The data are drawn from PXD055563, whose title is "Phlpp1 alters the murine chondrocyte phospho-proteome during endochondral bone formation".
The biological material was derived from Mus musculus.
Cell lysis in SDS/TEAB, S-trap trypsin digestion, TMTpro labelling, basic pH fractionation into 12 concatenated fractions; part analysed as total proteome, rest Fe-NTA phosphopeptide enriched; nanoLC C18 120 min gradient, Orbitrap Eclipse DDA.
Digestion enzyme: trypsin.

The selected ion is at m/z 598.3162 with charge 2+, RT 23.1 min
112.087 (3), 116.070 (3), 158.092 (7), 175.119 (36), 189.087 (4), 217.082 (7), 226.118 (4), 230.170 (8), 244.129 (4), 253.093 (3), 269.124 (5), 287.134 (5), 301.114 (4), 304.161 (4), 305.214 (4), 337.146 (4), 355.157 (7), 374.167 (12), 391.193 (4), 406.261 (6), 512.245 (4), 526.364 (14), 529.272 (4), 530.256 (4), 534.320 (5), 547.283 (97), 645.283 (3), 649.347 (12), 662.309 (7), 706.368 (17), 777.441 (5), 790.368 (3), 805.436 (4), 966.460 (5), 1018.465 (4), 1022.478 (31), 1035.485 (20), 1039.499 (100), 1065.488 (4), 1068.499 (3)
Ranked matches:
#1 [TMTpro]-TQN[Deamidated]GVSER 0.99
Molecular formula: C42[13C]7H83N13[15N]2O19
Theoretical neutral mass: 1194.6165 Da
Error: +1.1 ppm
Intensity explained: 55%
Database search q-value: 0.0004
From protein: Disabled homolog 2 (Dab2, P98078)
Order taken from the database: none
Annotated peaks:
- 112.087: immonium R-NH3
- 158.092: y1-NH3
- 175.119: y1
- 189.087: internal-SE-CO
- 217.082: internal-SE
- 226.118: internal-GVS-H2O
- 244.129: internal-GVS
- 287.134: y2-NH3
- 301.114: internal-QN[Deamidated]G
- 304.161: y2
- 305.214: tag ion
- 374.167: y3-NH3
- 391.193: y3
- 406.261: b1
- 529.272: y5-H2O
- 530.256: y5-NH3
- 534.320: b2
- 547.283: y5
- 645.283: y6-NH3
- 649.347: b3
- 662.309: y6
- 706.368: b4
- 777.441: a5
- 790.368: y7
- 805.436: b5